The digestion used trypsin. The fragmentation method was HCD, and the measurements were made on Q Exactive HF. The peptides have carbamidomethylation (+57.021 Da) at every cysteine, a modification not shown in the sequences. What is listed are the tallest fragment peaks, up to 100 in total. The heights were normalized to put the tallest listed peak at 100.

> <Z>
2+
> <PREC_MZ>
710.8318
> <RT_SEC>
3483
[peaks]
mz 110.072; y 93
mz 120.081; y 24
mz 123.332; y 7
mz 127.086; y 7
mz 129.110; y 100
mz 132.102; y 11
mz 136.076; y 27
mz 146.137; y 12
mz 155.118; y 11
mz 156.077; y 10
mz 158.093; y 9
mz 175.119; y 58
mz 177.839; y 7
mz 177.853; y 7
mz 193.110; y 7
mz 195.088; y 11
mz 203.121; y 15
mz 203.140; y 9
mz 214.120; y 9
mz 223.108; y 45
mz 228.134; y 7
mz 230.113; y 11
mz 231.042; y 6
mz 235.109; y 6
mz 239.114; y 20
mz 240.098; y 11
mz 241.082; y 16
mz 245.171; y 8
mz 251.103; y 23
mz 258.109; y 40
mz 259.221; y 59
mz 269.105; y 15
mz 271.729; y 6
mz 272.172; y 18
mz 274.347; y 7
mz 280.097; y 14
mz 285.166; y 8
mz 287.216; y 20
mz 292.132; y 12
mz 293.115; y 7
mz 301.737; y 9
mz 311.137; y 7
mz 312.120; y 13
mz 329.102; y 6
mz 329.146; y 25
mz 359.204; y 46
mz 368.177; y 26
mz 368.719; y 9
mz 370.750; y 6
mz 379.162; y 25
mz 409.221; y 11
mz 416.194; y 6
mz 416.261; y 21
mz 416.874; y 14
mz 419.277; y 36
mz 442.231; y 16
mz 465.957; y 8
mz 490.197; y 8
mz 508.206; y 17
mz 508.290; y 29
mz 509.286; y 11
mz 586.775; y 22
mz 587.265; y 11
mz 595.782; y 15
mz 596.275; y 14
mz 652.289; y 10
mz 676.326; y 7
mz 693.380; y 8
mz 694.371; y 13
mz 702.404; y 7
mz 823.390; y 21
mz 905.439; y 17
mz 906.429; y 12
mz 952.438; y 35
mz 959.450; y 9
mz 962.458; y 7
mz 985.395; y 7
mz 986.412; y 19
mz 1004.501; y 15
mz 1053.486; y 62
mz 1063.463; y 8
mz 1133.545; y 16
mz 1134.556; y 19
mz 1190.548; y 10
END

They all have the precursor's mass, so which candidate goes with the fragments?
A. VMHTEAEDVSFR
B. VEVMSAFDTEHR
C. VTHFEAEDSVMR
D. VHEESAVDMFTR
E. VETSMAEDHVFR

A, which is VMHTEAEDVSFR.

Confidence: very high, 99%
Marked peaks:
immonium H 110.072
immonium F 120.081
y1-17 158.093
y1 175.119
a2 203.121
b3 368.177
y3 409.221
y4 508.290
y10-18^2+ 586.775
y10-17^2+ 587.265
y10^2+ 595.782
y11-18^2+ 652.289
y7 823.390
y8 952.438
y9 1053.486
y10 1190.548